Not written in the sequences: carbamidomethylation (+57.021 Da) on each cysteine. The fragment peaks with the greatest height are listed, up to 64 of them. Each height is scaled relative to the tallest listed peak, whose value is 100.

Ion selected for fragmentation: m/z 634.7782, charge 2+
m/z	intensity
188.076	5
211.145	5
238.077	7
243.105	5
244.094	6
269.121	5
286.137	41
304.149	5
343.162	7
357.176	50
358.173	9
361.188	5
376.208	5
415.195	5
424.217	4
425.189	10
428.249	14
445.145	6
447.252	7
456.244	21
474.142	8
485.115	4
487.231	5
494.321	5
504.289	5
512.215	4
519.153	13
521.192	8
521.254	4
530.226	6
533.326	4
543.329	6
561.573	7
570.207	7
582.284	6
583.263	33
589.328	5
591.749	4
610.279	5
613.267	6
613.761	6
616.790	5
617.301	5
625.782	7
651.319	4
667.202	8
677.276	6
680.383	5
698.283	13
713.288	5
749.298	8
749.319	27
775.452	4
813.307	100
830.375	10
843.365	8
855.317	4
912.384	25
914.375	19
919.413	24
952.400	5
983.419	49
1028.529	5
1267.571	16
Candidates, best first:
- GDIAVDDASMM[Oxidation]K - tentative
- GDIAVDDASM[Oxidation]MK - tentative
The fragments leave the site open.
Measured neutral mass: 1267.542 Da
Peak identities (top candidate):
b3: 286.137
b4: 357.176
y3-CH4SO: 361.188
y3: 425.189
a5: 428.249
b5: 456.244
y4: 512.215
y5: 583.263
precursor-H2O 2+: 625.782
y6: 698.283
y7: 813.307
y8: 912.384
y9-CH4SO: 919.413
y9: 983.419

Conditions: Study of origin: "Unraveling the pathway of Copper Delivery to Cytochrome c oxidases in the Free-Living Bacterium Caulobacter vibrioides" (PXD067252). Organism of origin: Caulobacter vibrioides NA1000. Sample conditions: strain: NA1000; material: whole cells. Digestion protease: trypsin. Spectra from timsTOF Pro.